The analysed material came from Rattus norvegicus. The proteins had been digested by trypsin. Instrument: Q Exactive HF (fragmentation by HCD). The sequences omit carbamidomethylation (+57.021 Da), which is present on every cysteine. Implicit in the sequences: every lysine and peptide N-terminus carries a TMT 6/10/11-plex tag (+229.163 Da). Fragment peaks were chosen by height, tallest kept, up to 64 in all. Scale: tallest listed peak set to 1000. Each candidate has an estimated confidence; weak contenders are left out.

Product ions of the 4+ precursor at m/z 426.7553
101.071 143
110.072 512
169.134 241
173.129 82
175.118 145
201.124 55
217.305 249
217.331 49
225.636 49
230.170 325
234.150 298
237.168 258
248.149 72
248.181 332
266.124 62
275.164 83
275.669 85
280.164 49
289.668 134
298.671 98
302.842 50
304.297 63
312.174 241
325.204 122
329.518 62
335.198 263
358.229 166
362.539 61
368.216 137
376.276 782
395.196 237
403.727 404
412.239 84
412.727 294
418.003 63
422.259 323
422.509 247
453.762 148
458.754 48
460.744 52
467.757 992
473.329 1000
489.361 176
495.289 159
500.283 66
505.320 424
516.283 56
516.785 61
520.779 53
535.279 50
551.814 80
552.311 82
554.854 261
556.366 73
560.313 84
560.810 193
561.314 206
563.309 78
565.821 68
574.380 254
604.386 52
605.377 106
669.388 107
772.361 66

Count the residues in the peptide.
Its length is 11 residues.

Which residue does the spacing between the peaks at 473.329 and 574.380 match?
Here the gap is 101.051, a match for threonine (T) with its residue mass of 101.048.

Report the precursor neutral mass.
Result 1702.992 Da; calc: (m/z − 1.00728) × 4.

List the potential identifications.
RAPDHQPVTPK
Confidence: firm

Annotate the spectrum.
473.329 (y2), 467.757 (b6++), 376.276 (y1), 110.072 (imm H), 403.727 (b5++), 230.170 (cleaved tag), 335.198 (b4++), 237.168 (y2++), 574.380 (y3), 312.174 (b6+++), 101.071 (imm Q), 669.388 (b4), 173.129 (int VT-CO), 556.366 (y3-H2O), 565.821 (b8++), 266.124 (int HQ), 516.785 (b7++ isotope), 516.283 (b7++), 201.124 (int VT), 458.754 (b6-H2O++)

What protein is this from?
Zinc finger CCCH-type antiviral protein 1 (Zc3hav1, F7F0B1), residues 773 to 783.

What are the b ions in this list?
b4, b5, b6, b7 and b8.

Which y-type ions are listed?
y1, y2 and y3.